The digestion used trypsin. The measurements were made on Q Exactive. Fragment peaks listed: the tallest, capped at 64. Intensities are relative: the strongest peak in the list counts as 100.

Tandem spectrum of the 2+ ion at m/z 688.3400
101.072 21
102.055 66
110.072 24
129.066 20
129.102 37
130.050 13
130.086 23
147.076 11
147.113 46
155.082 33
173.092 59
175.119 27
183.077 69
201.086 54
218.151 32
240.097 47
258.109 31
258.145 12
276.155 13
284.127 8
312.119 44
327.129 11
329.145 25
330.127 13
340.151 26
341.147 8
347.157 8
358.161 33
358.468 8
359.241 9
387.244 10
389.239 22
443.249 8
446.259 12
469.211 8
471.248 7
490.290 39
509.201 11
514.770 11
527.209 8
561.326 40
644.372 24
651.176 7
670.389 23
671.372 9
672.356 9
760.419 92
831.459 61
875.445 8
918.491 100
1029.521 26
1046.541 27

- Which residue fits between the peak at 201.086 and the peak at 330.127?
  They sit 129.041 apart, and that matches glutamate (E) (residue mass 129.043).

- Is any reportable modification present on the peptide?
  No modification to report.

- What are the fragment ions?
  147.113: y1 +K, 276.155: y2 +E, 389.239: y3 +L, 490.290: y4 +T, 561.326: y5 +A, 760.419: y7 +AQ, 831.459: y8 +A, 918.491: y9 +S, 1046.541: y10 +Q, 201.086: b2 +EA, 330.127: b3 +E, 129.102: y1-H2O, 130.086: y1-NH3, 258.145: y2-H2O, 671.372: y6-H2O, 672.356: y6-NH3, 1029.521: y10-NH3, 514.770: y10-H2O^2, 183.077: b2-H2O, 312.119: b3-H2O, 527.209: b5-H2O, 102.055: a1, 173.092: a2, 240.097: int(EQ-H2O), 258.109: int(EQ), 329.145: int(AEQ), 101.072: immonium Q

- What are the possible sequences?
  EAEQSAAQATLEK
Estimated confidence: 0.99

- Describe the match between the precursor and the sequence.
  Taking 688.3386 as the calculated m/z, the error equals +2.0 ppm.

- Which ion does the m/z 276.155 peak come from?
  You are looking at y2 at m/z 276.155, which corresponds to the last 2 residues (EK), charge 1+.

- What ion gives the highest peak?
  At m/z 918.491 the ion is y9, which denotes the last 9 residues (SAAQATLEK), charge 1+.

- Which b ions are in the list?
  b2 and b3.